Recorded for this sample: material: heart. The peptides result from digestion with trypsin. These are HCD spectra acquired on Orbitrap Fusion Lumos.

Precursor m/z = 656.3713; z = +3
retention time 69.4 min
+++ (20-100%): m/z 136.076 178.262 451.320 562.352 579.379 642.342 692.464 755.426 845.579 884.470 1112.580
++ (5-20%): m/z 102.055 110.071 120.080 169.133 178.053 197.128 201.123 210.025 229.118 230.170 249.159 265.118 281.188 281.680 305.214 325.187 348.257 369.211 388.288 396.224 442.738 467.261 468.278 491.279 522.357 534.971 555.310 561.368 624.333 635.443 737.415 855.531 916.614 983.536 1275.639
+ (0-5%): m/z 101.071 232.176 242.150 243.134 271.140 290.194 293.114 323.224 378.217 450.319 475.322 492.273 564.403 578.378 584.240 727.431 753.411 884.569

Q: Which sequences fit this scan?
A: (+304.21)-YSSLEVEYLQK(+304.21) (confidence 99%)

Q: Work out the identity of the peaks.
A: [(451.320, "y1"), (579.379, "y2"), (290.194, "y2++"), (692.464, "y3"), (855.531, "y4"), (468.278, "b1"), (555.310, "b2"), (642.342, "b3"), (755.426, "b4"), (884.470, "b5"), (983.536, "b6"), (1112.580, "b7"), (1275.639, "b8"), (561.368, "y2-H2O"), (562.352, "y2-NH3"), (281.680, "y2-NH3++"), (624.333, "b3-H2O"), (737.415, "b4-H2O"), (727.431, "a4"), (201.123, "internal SL"), (229.118, "internal EV"), (242.150, "internal LQ"), (243.134, "internal LE"), (265.118, "internal EY-CO"), (293.114, "internal EY"), (101.071, "imm Q"), (102.055, "imm E"), (136.076, "imm Y"), (305.214, "cleaved tag")]

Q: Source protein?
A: Nuclear pore complex protein Nup133 (Nup133, Q8R0G9), residues 831 to 841.